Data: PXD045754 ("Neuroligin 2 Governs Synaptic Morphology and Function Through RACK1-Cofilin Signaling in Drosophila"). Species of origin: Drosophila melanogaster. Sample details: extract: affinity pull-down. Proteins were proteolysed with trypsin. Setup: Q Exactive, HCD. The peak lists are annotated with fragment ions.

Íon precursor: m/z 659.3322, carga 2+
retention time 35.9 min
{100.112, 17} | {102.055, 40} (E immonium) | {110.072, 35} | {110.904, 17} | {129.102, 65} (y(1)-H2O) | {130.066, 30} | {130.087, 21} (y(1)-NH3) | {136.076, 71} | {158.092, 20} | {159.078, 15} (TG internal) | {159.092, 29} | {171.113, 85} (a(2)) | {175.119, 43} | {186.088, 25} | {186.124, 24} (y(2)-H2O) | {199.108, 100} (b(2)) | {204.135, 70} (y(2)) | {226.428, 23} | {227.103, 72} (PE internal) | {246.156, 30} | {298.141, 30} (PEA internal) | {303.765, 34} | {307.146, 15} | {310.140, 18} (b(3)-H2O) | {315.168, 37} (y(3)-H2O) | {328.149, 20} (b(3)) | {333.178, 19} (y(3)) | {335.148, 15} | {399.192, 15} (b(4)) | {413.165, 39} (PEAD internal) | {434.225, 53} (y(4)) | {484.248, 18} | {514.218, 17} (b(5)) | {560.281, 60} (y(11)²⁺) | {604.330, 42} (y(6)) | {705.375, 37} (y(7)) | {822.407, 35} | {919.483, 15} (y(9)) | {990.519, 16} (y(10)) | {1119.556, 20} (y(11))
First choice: TPEADVTGLTEGK (confidence 0.99)
Elemental formula: C55H92N14O23
Calculated mass: 1316.6460 Da
Error: +2.9 ppm
Intensity explained: 67%
Cleavages seen: 9 of 12
Organism: Drosophila melanogaster
Neutral mass: 1316.650 Da